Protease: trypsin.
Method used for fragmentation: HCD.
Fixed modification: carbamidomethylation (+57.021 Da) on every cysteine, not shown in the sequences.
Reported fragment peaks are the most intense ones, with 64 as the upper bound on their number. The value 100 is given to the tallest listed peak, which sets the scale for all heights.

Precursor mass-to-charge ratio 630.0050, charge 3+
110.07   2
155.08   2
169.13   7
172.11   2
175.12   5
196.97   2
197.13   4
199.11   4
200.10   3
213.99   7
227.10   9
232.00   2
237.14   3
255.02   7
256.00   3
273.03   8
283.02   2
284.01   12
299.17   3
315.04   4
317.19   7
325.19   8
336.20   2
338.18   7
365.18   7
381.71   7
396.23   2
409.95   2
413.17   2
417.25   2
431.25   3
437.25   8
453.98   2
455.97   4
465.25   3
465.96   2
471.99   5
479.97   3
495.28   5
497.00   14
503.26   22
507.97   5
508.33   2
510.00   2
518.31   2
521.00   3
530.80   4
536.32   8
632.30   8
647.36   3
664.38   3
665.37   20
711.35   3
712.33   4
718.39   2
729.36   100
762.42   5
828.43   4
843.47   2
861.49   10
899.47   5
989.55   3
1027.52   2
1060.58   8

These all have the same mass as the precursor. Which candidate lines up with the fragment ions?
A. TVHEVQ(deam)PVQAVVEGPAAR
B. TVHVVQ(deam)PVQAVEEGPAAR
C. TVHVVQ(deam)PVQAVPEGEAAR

Chosen: C (TVHVVQ(deam)PVQAVPEGEAAR).

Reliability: 99%
Marked peaks: 110.07 H immonium, 169.13 internal PV-CO, 172.11 internal QA-CO, 175.12 y1, 197.13 internal PV, 199.11 internal Q(deam)P-CO, 200.10 internal QA, 227.10 internal Q(deam)P, 237.14 internal VH, 299.17 internal VQA, 317.19 y3, 325.19 internal PVQ, 336.20 internal VHV, 338.18 b3, 365.18 y7++, 381.71 b7++, 396.23 internal PVQA, 413.17 internal PEGE, 431.25 b8++, 437.25 b4, 465.25 internal HVVQ(deam), 495.28 b9++, 503.26 y5, 508.33 a5, 518.31 b5-H2O, 530.80 b10++, 536.32 b5, 632.30 y6, 647.36 b6-H2O, 665.37 b6, 711.35 y7-H2O, 712.33 y7-NH3, 729.36 y7, 762.42 b7, 828.43 y8, 843.47 b8-H2O, 861.49 b8, 899.47 y9, 989.55 b9, 1027.52 y10, 1060.58 b10